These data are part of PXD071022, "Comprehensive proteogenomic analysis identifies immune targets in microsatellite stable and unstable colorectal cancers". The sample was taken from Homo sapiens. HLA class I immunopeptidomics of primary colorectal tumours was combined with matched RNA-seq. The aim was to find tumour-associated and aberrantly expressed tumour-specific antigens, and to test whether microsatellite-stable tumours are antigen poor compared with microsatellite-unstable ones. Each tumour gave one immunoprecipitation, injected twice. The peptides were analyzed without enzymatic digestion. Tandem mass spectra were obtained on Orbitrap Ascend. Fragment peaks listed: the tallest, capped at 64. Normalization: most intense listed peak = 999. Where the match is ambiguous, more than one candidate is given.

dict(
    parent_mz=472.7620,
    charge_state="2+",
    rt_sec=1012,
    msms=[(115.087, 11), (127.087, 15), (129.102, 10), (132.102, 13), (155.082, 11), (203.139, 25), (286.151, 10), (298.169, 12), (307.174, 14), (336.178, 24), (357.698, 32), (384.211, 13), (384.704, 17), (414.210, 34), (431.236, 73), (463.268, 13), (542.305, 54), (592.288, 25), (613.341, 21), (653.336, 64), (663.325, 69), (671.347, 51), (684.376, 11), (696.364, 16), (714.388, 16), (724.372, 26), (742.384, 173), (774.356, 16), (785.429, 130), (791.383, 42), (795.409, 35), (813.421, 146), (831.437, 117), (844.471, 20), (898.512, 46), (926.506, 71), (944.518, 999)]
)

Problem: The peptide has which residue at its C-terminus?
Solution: Leucine or isoleucine, written L/I.

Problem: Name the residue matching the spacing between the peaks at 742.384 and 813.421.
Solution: They sit 71.037 apart, and that matches alanine (A) (residue mass 71.037).

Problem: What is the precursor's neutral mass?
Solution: Applying (m/z − 1.00728) × 2 yields 943.509 Da.

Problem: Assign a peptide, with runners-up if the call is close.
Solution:
#1 REAGKEAAL | 0.95
#2 EREKQAAL | 0.05
Another sequence also explains some of the peaks.

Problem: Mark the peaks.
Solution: y1 = 132.10, y2 = 203.14, b2 = 286.15, b6++ = 336.18, b4 = 414.21, b5 = 542.31, b6-H2O = 653.34, b6 = 671.35, a7 = 714.39, b7-H2O = 724.37, b7 = 742.38, a8 = 785.43, b8-H2O = 795.41, b8 = 813.42, parent = 944.52

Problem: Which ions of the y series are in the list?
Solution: y1 and y2.

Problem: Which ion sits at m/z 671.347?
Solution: The ion b6 gives the peak at m/z 671.347; it corresponds to the first 6 residues (REAGKE), charge 1+.

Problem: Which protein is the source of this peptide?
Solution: Condensin complex subunit 2 (NCAPH, Q15003), residues 670 to 678.

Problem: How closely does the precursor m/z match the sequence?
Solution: theoretical_mz=472.7616; error=+0.8 ppm.